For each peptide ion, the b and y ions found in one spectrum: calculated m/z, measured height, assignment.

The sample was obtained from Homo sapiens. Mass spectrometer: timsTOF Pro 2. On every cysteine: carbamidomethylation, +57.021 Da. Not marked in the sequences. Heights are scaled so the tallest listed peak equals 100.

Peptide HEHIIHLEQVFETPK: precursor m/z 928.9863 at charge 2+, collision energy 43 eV
630.336(100) b5
767.395(76) b6
267.109(63) b2
1227.637(63) y10
517.252(27) b4

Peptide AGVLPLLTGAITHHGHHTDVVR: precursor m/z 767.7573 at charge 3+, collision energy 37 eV
981.027(100) y18^2
597.797(65) y10^2
932.500(62) y17^2
819.416(60) y15^2
341.218(50) b4
529.268(49) y9^2
460.738(48) y8^2
228.134(46) b3
648.321(45) y11^2
740.382(44) y13^2
768.893(42) y14^2
438.271(41) b5
875.958(38) y16^2
373.256(33) y3
1194.588(29) y10
920.470(28) y8
551.355(19) b6
664.439(19) b7
726.389(19) y6
765.487(19) b8
1037.569(19) y19^2
1057.529(17) y9
704.863(8) y12^2

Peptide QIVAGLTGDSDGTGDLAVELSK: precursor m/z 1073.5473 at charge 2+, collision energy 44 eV
582.361(100) b6
347.229(86) y3
476.271(86) y4
759.461(58) y7
1057.516(54) b11
931.509(49) y9
646.377(45) y6
412.255(43) b4
683.409(43) b7
469.277(42) b5
341.218(40) b3
1089.579(34) y11
855.457(18) b9
874.488(17) y8
575.340(15) y5
740.430(15) b8

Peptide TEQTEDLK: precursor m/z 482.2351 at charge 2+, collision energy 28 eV
359.156(100) b3
605.314(93) y5
733.373(89) y6
504.266(49) y4
231.098(47) b2
862.415(45) y7
375.224(39) y3
460.204(34) b4
260.197(23) y2
704.273(13) b6

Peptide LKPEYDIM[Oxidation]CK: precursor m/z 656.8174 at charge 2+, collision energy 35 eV
567.263(100) y4
242.186(30) b2
307.143(20) y2
1071.448(18) y8
468.282(18) b4
845.353(17) y6
682.290(16) y5

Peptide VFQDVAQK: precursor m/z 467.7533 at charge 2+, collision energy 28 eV
560.304(100) y5
688.362(47) y6
346.208(36) y3
445.277(23) y4
247.144(20) b2
275.171(15) y2
490.230(14) b4
835.431(12) y7
788.394(11) b7